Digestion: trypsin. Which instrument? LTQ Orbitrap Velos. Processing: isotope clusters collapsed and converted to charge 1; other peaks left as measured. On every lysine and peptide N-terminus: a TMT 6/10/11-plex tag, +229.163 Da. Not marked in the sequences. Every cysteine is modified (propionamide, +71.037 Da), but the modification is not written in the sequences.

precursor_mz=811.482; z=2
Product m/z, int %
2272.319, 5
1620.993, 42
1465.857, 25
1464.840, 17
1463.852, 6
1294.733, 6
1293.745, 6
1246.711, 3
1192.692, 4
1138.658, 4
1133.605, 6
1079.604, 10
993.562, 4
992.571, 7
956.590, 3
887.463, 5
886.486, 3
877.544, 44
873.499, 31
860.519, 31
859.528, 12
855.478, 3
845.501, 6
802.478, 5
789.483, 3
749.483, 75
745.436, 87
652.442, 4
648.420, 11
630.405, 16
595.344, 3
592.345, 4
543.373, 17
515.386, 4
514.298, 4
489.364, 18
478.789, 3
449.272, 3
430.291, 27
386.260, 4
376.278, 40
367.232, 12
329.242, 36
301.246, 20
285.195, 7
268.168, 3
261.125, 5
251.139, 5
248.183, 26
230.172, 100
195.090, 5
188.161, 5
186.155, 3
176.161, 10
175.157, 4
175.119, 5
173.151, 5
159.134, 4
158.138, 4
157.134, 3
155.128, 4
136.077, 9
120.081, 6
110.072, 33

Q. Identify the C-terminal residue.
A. K (lysine).

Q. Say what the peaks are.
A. 376.278 y1 +K | 489.364 y2 +I | 749.483 y4 +PY | 877.544 y5 +Q | 992.571 y6 +N[Deamidated] | 1079.604 y7 +S | 1192.692 y8 +L | 1293.745 y9 +T | 329.242 b1 +V | 430.291 b2 +T | 543.373 b3 +L | 630.405 b4 +S | 745.436 b5 +N[Deamidated] | 873.499 b6 +Q | 1133.605 b8 +PY | 1246.711 b9 +I | 860.519 y5-NH3 | 855.478 b6-H2O | 301.246 a1 | 515.386 a3 | 845.501 a6 | 802.478 prec-H2O++ | 261.125 int. PY | 136.077 Y immonium | 230.172 tag ion

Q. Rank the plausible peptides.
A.
  VTLSN[Deamidated]QPYIK, 0.99

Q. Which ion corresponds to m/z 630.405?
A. For m/z 630.405, the assignment is b4: the first 4 residues (VTLS), charge 1+.

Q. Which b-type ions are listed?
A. b1, b2, b3, b4, b5, b6, b8 and b9.